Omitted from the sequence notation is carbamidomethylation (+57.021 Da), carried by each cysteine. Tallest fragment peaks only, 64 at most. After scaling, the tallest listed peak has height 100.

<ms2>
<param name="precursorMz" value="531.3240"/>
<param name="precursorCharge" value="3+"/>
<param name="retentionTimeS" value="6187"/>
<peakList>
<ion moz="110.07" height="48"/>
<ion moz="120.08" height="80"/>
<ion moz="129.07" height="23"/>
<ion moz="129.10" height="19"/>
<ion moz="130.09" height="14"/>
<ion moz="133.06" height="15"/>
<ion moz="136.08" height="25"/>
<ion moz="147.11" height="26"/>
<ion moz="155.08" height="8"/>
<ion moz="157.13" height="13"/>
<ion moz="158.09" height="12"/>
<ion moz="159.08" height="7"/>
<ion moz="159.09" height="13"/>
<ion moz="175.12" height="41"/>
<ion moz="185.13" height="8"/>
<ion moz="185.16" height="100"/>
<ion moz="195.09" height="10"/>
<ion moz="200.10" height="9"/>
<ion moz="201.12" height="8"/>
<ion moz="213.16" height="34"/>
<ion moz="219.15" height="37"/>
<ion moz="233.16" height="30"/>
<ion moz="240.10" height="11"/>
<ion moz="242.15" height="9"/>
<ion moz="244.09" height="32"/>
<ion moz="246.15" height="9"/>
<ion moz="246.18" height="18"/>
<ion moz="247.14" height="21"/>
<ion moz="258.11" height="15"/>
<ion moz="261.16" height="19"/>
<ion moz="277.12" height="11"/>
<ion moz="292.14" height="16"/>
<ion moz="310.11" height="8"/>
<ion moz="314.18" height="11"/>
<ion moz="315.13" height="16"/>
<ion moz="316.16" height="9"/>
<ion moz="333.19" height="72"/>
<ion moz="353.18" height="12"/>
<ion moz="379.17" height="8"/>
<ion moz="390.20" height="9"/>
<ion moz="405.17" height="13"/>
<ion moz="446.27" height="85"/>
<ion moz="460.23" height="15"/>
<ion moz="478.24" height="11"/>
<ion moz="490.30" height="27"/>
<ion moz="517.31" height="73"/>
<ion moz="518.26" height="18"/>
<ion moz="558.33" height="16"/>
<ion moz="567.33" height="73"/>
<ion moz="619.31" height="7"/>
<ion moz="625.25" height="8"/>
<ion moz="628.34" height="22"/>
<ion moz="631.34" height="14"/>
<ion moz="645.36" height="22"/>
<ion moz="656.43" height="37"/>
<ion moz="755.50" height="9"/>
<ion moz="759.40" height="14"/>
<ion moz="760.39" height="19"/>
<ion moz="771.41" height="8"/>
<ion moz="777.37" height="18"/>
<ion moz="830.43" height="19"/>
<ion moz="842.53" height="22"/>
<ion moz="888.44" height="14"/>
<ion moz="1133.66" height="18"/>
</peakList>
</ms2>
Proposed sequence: IVFVPGHSVPLTVVK
Confidence in the match: firm, 99%
Modifications: none
Elemental formula: C77H126N18O18
Calculated mass: 1590.9497 Da
Matched intensity: 39%
Cleavages seen: 8 of 14
From protein: Arginine--tRNA ligase, cytoplasmic (RARS1, A0A671U902)
Location: 371-385
Observed mass: 1590.950 Da
Order taken from the database: I1-V2, F3-V4, P5-G6, P10-V13
Interpreted peaks:
110.07: immonium H
120.08: immonium F
129.10: y1-H2O
130.09: y1-NH3
147.11: y1
185.16: a2
213.16: b2
246.18: y2
292.14: int(PGH)
379.17: int(PGHS)
478.24: int(PGHSV)
490.30: y9^2
558.33: y11-H2O^2
567.33: y11^2
656.43: y6
755.50: y7
842.53: y8
1133.66: y11
Probable co-eluting peptide: LFEQLAGADQAISAR [z=3] - y1 175.12, y2 246.15, b2 261.16, y3 333.19, b3 390.20, y4 446.27, y5 517.31, b4 518.26, b5 631.34, y6 645.36, b7 759.40, y7 760.39, b8 830.43

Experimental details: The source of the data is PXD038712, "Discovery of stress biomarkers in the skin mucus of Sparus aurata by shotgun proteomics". This one is from Sparus aurata. Sample details: material: skin mucus; treatment: hypoxia. Proteins were proteolysed with trypsin. Which instrument? Q Exactive.